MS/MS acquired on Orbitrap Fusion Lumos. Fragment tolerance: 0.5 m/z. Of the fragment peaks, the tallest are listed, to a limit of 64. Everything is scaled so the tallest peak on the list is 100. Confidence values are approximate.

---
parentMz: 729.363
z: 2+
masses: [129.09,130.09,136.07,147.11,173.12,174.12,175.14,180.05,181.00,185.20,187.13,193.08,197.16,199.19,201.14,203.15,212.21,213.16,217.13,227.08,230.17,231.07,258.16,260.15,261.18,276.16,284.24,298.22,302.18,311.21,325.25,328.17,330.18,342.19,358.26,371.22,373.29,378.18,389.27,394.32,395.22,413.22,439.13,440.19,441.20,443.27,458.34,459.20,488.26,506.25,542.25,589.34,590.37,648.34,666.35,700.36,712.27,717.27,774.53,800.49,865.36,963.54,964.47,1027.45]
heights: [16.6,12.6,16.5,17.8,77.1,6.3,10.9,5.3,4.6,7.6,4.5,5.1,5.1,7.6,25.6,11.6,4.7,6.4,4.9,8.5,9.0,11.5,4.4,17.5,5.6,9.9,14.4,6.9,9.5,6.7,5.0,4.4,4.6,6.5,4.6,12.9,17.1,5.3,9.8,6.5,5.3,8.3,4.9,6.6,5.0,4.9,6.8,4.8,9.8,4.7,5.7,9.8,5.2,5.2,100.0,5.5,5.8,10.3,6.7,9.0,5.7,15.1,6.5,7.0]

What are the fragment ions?
147.11 is y1 +K; 260.15 is y2 +L; 389.27 is y3 +E; 488.26 is y4 +V; 589.34 is y5 +T; 717.27 is y6 +Q; 1027.45 is y8 +YM(+15.99); 201.14 is b2 +SL; 302.18 is b3 +T; 129.09 is y1-H2O; 371.22 is y3-H2O; 700.36 is y6-NH3; 284.24 is b3-H2O; 413.22 is b4-H2O; 173.12 is a2; 136.07 is Imm-Y

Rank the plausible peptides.
SLTEYM(+15.99)QTVELK (confidence 0.99)

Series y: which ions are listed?
y1, y2, y3, y4, y5, y6 and y8.

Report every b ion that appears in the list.
b2 and b3.

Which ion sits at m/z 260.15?
You are looking at y2 at m/z 260.15, which corresponds to the last 2 residues (LK), charge 1+.

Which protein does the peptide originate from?
Kinesin heavy chain isoform 5A (Kif5a, P33175), residues 642 to 653.